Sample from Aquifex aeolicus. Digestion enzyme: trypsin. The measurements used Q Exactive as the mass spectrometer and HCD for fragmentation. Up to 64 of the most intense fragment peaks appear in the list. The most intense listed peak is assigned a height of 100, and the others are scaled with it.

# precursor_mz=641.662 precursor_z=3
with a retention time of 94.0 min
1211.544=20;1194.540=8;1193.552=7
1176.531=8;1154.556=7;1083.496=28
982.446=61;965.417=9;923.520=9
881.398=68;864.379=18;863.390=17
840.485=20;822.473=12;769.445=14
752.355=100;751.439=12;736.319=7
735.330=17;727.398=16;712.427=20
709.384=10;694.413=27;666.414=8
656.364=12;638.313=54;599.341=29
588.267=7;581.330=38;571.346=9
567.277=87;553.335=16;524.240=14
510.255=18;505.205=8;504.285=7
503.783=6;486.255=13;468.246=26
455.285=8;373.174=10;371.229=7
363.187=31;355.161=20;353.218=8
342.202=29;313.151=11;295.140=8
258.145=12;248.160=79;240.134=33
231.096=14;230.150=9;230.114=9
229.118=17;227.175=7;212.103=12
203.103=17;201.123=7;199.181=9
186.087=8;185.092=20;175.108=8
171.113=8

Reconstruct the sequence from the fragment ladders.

The precursor appears at m/z 641.662 with charge 3+; its neutral mass is 1921.964 Da.

Take water plus a proton (19.018) as the start and read the y series from the C-terminus:
y2 248.160: +229.142 = perhaps K + T (order unknown)
y3 363.187: +115.027 = D
y4 510.255: +147.068 = F
y5 567.277: +57.022 = G
y6 638.313: +71.036 = A
y7 752.355: +114.042 = N
y8 881.398: +129.043 = E
y9 982.446: +101.048 = T
y10 1083.496: +101.050 = T
y? 1211.544: +128.048 = perhaps Q, or A + G (order unknown)
From the last y ion to the intact peptide (MH+): 711.43 = unidentified residues

b ions, from the N-terminus, starting at a proton (1.007):
b2 258.145: +257.138 = perhaps E + K, or R + T (order unknown)
b3 373.174: +115.029 = D
b4 486.255: +113.081 = L/I
b5 599.341: +113.086 = L/I
b6 712.427: +113.086 = L/I
b7 769.445: +57.018 = G
b8 840.485: +71.040 = A

So far the sequence reads (257.138 Da)DLLLGATTENAGFD(229.142 Da), with masses in place of the unread parts. L stands for leucine or isoleucine, which have the same mass.

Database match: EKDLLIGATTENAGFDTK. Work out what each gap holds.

The gap of 257.138 is EK, calculated 257.138.
The gap of 229.142 is TK, calculated 229.143.
The peptide's calculated mass is 1921.963 Da.

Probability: 0.99
Peaks accounted for: 752.355 y7 | 567.277 y5 | 248.160 y2 | 881.398 y8 | 982.446 y9 | 638.313 y6 | 581.330 b5-H2O | 240.134 b2-H2O | 363.187 y3 | 342.202 internal DLL | 599.341 b5 | 1083.496 y10 | 694.413 b6-H2O | 468.246 b4-H2O | 185.092 internal TT-H2O | 1211.544 y12 | 712.427 b6 | 355.161 b3-H2O | 840.485 b8 | 864.379 y8-NH3 | 510.255 y4 | 863.390 y8-H2O | 735.330 y7-NH3 | 203.103 internal TT | 229.118 internal DL | 231.096 internal TE | 769.445 b7 | 486.255 b4 | 822.473 b8-H2O | 751.439 b7-H2O | 212.103 internal GAT-H2O | 258.145 b2 | 373.174 b3 | 571.346 a5 | 965.417 y9-NH3 | 199.181 internal LL-CO | 230.150 a2 | 923.520 b9-H2O | 230.114 internal GAT | 455.285 internal DLLI | 186.087 internal NA | 171.113 internal IG | 175.108 internal TT-CO | 1193.552 y12-H2O | 201.123 internal DL-CO | 227.175 internal LL